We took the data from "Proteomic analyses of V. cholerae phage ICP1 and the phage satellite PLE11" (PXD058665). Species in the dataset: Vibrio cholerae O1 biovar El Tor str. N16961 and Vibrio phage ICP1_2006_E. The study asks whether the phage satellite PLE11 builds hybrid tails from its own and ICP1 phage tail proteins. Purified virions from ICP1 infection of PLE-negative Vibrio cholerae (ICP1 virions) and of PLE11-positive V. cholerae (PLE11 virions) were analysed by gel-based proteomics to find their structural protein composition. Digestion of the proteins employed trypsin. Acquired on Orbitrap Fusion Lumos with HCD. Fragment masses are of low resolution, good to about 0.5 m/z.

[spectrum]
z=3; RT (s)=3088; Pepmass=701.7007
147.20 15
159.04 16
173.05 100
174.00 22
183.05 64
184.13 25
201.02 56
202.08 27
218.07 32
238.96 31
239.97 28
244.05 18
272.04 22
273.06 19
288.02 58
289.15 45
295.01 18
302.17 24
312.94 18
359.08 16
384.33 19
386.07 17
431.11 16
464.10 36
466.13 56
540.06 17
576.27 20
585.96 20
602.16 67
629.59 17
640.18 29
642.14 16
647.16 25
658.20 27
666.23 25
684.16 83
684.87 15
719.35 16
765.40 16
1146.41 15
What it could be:
* VTVTATM(ox)THGSALVAAGTEAAK | 90%
Mods: oxidation on M7
Formula: C88H151N25O32S
Theoretical neutral mass: 2102.0678 Da
Precursor error: +5.9 ppm
Protein match: Uncharacterized protein ORF123 (ORF123, F1D1E6)
Measured neutral mass: 2102.080 Da
Order not shown by the fragments: V1-T2, T4-T8, H9-A15, G17-E19
Assignments: 147.20 = y1, 173.05 = a2, 183.05 = b2-18, 201.02 = b2, 218.07 = y2, 272.04 = a3 or y3-17, 289.15 = y3, 576.27 = y6, 602.16 = y19^3+, 642.14 = y14^2+, 647.16 = y7